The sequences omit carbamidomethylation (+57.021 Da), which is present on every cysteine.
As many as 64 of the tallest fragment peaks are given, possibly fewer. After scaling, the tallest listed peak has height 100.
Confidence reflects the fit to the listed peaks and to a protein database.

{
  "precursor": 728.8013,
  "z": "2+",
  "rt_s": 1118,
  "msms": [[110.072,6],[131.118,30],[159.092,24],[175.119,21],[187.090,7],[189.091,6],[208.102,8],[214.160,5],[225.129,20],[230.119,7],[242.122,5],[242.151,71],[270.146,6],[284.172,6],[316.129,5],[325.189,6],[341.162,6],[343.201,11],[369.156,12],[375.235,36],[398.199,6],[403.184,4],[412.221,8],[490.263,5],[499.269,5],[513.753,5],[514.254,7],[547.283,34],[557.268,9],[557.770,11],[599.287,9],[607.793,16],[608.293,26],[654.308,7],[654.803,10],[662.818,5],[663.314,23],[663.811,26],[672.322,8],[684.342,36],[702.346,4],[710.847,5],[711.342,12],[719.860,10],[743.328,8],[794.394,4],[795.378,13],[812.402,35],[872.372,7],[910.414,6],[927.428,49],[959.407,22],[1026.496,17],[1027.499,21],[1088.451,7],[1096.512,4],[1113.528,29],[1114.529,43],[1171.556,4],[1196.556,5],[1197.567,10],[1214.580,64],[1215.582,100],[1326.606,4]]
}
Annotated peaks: Imm-H (110.072), Imm-W (159.092), y2 (284.172), a3 (341.162), b3 (369.156), y6 (743.328), y7 (872.372), y8 (959.407), y9 (1088.451)
Candidates, best first:
* (pyro)-QAWESEEDSQHK (90%)
Bonds covered: 5 of 11
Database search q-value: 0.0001
Source protein: Repetin (RPTN, A0A3Q1M4I0)
Residues: 833-844
Taxon: Bos taurus

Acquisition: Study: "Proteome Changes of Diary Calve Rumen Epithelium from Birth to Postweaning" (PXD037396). The sample was prepared from Bos taurus. Conditions of this sample: strain: Holstein; material: rumen epithelium. Digest: trypsin. Instrument: Q Exactive HF, HCD.